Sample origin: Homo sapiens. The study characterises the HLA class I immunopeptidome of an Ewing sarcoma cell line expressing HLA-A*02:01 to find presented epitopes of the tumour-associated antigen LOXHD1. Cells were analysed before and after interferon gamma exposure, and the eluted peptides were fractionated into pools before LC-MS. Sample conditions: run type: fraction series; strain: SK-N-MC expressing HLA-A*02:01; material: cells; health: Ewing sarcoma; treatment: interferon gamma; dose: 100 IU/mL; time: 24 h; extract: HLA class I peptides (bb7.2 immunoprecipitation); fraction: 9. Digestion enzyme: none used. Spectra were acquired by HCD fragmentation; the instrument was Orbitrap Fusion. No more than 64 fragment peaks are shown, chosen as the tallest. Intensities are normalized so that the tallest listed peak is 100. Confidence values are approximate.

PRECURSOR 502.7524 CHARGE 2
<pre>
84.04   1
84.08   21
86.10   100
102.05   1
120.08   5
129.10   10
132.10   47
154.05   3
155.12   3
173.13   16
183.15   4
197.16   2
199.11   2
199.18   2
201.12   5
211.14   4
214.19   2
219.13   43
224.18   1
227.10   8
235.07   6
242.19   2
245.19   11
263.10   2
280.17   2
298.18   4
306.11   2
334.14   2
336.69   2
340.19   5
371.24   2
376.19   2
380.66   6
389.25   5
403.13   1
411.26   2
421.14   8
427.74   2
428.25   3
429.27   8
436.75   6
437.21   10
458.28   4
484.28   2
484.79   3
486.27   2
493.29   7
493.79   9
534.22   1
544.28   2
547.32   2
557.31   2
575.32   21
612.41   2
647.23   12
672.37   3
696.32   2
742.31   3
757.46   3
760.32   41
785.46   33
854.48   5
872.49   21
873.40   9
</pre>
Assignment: SM[+15.9949]ADPELLL (very strong)
Molecular formula: C43H73N9O16S
Calculated mass: 1003.4896 Da
Share of listed intensity explained: 46%
Cleavages seen: 6 of 8
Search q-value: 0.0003
Protein: Protein transport protein Sec31A (SEC31A, O94979)
Position in protein: 269-277
Measured neutral mass: 1003.490 Da
Stretches of unproven order: S1-M2, P5-E6
Marked peaks:
<pre>
84.04   1 E-H2O immonium
84.08   21 n/a
86.10   100 L/I immonium
102.05   1 E immonium
120.08   5 n/a
129.10   10 n/a
132.10   47 y1
154.05   3 n/a
155.12   3 n/a
173.13   16 n/a
183.15   4 n/a
197.16   2 n/a
199.11   2 PE-CO internal
199.18   2 n/a
201.12   5 n/a
211.14   4 n/a
214.19   2 n/a
219.13   43 n/a
224.18   1 n/a
227.10   8 PE internal
235.07   6 b2
242.19   2 n/a
245.19   11 y2
263.10   2 n/a
280.17   2 n/a
298.18   4 n/a
306.11   2 b3
334.14   2 n/a
336.69   2 n/a
340.19   5 PEL internal
371.24   2 n/a
376.19   2 n/a
380.66   6 n/a
389.25   5 n/a
403.13   1 b4-H2O
411.26   2 n/a
421.14   8 b4
427.74   2 n/a
428.25   3 n/a
429.27   8 n/a
436.75   6 n/a
437.21   10 n/a
458.28   4 n/a
484.28   2 n/a
484.79   3 n/a
486.27   2 n/a
493.29   7 n/a
493.79   9 n/a
534.22   1 n/a
544.28   2 n/a
547.32   2 n/a
557.31   2 n/a
575.32   21 n/a
612.41   2 n/a
647.23   12 b6
672.37   3 n/a
696.32   2 b7-CH4SO
742.31   3 b7-H2O
757.46   3 n/a
760.32   41 b7
785.46   33 n/a
854.48   5 n/a
872.49   21 n/a
873.40   9 b8
</pre>
Apparently also in the isolation window: KLFDAPLSI/2 at m/z 502.30, with y2 219.13, b2 242.19, b3 389.25, y4 429.27, b5 575.32, b6 672.37, b7 785.46, b8 872.49